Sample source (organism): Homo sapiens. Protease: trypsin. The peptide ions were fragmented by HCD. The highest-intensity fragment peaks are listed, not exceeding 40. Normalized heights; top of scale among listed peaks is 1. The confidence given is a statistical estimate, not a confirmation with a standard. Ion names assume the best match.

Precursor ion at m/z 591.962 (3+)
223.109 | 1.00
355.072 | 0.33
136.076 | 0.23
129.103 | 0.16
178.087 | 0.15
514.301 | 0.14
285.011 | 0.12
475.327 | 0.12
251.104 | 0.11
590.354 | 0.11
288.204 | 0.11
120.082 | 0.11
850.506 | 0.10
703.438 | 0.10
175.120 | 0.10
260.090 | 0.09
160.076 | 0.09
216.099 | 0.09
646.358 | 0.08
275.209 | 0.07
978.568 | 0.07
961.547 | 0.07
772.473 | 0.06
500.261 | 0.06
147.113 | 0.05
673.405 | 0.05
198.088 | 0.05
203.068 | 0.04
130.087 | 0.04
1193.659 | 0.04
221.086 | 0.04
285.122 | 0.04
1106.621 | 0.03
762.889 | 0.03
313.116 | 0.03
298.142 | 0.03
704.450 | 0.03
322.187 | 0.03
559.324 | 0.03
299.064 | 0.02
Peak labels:
m/z 147.113: y1
m/z 275.209: y2
m/z 475.327: y4
m/z 590.354: y5
m/z 703.438: y6
m/z 850.506: y7
m/z 978.568: y8
m/z 1106.621: y9
m/z 1193.659: y10
m/z 251.104: b2
m/z 129.103: y1-18
m/z 130.087: y1-17
m/z 961.547: y8-17
m/z 223.109: a2
m/z 198.088: int(SQ-18)
m/z 203.068: int(SD)
m/z 216.099: int(SQ)
m/z 260.090: int(SDG)
m/z 120.082: imm. F
m/z 136.076: imm. Y
Candidate: SYSDGASQQFLN[Deamidated]SIKK, probability 0.99
Elemental formula: C77H120N20O28
Monoisotopic mass: 1772.8581 Da
Share of listed intensity explained: 63%
From protein: UBX domain-containing protein 2A (UBXN2A, P68543)
Residues: 80-95
Neutral mass: 1772.864 Da
Order taken from the database: S1-Y2, S3-A6, S13-I14